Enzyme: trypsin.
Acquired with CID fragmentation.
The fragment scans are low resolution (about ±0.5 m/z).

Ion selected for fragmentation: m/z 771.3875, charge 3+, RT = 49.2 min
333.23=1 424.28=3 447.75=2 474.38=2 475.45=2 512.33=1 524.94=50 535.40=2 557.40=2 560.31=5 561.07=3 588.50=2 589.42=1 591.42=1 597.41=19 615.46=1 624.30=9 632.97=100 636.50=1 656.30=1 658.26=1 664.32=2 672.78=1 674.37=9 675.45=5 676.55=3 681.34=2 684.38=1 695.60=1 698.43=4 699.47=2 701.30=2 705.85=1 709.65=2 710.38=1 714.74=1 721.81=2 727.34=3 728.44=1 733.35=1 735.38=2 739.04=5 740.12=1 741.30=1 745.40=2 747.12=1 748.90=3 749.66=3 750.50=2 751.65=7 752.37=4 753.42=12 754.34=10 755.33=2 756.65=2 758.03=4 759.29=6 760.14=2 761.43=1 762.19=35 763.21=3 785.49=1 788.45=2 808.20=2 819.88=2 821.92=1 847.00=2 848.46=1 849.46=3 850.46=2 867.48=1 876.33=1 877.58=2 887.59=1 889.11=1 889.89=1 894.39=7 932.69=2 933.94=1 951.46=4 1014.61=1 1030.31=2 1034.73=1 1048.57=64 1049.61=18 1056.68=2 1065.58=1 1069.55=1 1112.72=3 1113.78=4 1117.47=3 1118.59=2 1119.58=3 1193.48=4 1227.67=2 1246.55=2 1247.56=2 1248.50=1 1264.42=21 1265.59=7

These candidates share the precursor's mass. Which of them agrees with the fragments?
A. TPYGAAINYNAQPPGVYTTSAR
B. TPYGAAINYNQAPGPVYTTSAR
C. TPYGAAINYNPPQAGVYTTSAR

B
The counts of b and y ions that match are 18 for A, 22 for B and 14 for C.

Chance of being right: 90%
Ions assigned: 447.75 -> y8^2, 524.94 -> y10^2, 560.31 -> y11^2, 597.41 -> b11^2, 624.30 -> y12^2, 632.97 -> b12^2, 674.37 -> b7, 698.43 -> y6, 699.47 -> y6 M+1, 894.39 -> y8, 1048.57 -> y10, 1049.61 -> y10 M+1, 1119.58 -> y11, 1193.48 -> b11, 1264.42 -> b12, 1265.59 -> b12 M+1